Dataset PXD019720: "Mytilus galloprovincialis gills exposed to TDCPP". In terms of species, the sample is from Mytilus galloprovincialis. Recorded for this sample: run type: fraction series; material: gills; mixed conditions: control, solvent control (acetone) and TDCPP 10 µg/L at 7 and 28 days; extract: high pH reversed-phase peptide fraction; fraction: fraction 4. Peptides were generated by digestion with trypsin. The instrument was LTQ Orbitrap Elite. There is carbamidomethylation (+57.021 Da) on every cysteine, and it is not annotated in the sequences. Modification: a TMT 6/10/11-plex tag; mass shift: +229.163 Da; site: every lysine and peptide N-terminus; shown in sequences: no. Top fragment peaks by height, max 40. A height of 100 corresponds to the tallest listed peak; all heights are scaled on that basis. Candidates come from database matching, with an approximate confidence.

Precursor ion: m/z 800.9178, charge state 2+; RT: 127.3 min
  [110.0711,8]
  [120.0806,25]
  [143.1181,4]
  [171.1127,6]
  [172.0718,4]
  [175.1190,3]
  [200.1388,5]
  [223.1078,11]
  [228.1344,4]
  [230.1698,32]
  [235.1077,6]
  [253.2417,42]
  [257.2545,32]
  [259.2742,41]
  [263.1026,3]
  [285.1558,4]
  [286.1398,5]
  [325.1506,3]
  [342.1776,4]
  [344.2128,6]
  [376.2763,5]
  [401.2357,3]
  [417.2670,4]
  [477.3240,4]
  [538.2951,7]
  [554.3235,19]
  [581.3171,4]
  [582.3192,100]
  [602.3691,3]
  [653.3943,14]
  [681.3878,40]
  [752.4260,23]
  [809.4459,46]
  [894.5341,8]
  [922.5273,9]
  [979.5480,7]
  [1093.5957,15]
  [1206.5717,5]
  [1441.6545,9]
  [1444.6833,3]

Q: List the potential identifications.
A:
1. NTHVAGIGNIGDFG (0.99)

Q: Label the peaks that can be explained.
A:
582.3192: b3
809.4459: b6
681.3878: b4
230.1698: whole tag
120.0806: imm F
752.4260: b5
554.3235: a3
1093.5957: b9
653.3943: a4
223.1078: y2
922.5273: b7
894.5341: a7
110.0711: imm H
979.5480: b8
538.2951: b9-H2O++
235.1077: internal-DF-CO
344.2128: b1
171.1127: internal-VA
286.1398: internal-IGD
200.1388: internal-NI-CO
285.1558: internal-IGN
342.1776: internal-GIGN
143.1181: internal-VA-CO
417.2670: a2
228.1344: internal-NI
172.0718: internal-GN
263.1026: internal-DF

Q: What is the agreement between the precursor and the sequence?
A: Since the calculated m/z is 800.9177, the error works out to +0.1 ppm.

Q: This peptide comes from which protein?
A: Uncharacterized protein (MGAL_10B012054, A0A8B6F1R7), residues 78 to 91.

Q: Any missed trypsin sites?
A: None.

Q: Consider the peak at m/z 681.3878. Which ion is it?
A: The peak at m/z 681.3878 is b4: the first 4 residues (NTHV), charge 1+.